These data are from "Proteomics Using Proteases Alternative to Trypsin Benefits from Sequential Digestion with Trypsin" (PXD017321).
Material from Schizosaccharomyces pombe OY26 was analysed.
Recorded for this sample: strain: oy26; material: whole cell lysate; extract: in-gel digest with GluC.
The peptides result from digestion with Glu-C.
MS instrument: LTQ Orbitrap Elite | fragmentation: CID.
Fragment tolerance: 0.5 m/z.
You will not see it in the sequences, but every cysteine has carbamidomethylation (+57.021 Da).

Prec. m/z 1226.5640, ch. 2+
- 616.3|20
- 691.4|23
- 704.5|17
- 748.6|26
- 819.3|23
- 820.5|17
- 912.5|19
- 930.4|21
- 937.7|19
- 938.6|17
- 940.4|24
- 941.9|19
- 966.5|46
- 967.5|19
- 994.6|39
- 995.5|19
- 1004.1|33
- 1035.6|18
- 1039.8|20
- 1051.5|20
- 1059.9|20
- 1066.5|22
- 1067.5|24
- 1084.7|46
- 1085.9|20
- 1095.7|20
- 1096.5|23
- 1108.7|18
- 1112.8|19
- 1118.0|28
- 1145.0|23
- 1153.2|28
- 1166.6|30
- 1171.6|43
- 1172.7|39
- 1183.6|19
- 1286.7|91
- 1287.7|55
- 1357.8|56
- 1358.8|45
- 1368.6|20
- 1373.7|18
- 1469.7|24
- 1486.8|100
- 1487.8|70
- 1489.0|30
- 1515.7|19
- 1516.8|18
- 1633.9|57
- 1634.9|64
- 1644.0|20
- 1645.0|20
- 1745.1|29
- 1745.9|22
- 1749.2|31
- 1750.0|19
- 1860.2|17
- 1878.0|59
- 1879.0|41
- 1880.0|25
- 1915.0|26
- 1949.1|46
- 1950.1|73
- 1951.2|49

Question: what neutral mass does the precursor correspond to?
It is 2451.113 Da, since (m/z − 1.00728) × 2 gives that value.

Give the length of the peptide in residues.
22 residues in total.

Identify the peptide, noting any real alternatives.
LFNYGLTKFSDAEFDEAGIDAE, confident, 99%

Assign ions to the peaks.
691.4 b6-NH3 | 704.5 y7 | 819.3 y8 | 937.7 b8 | 966.5 y9 | 967.5 y9+i | 1039.8 y19^2 | 1084.7 b9 | 1085.9 b9+i | 1095.7 y10 | 1096.5 y20^2 | 1153.2 b21^2 | 1166.6 y11 | 1171.6 b10 | 1172.7 b10+i | 1286.7 b11 | 1287.7 b11+i | 1357.8 b12 | 1358.8 b12+i | 1368.6 y13 | 1469.7 b13-NH3 | 1486.8 b13 | 1487.8 b13+i | 1515.7 y14 | 1516.8 y14+i | 1633.9 b14 | 1634.9 b14+i | 1644.0 y15 | 1645.0 y15+i | 1878.0 b16 | 1879.0 b16+i | 1915.0 y18 | 1949.1 b17

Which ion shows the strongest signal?
m/z 1486.8 is labelled b13, which refers to the first 13 residues (LFNYGLTKFSDAE), charge 1+.

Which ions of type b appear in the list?
b8, b9, b10, b11, b12, b13, b14, b16, b17 and b21.